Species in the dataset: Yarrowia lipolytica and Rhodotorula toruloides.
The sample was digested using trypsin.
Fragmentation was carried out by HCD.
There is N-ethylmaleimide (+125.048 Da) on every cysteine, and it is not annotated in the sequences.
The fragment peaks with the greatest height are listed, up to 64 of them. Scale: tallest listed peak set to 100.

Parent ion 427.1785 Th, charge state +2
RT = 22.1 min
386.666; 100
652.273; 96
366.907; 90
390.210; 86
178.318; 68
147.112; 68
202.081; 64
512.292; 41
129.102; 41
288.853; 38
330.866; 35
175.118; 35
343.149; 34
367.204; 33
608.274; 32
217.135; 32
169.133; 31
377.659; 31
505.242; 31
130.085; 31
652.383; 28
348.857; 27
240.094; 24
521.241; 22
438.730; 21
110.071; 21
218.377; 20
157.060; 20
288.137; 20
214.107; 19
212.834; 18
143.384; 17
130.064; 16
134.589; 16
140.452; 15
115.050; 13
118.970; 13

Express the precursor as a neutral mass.
Computed: 852.342 Da. Method: (m/z − 1.00728) × 2.

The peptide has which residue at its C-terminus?
The residue is lysine (K).

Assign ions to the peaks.
147.11 y1; 390.21 y3; 505.24 y4; 652.27 y5; 202.08 b2; 129.10 y1-18; 130.09 y1-17

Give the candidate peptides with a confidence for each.
  SNM[Oxidation]DGWK, probability 98%

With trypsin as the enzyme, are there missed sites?
The peptide contains none.

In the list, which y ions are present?
y1, y3, y4 and y5.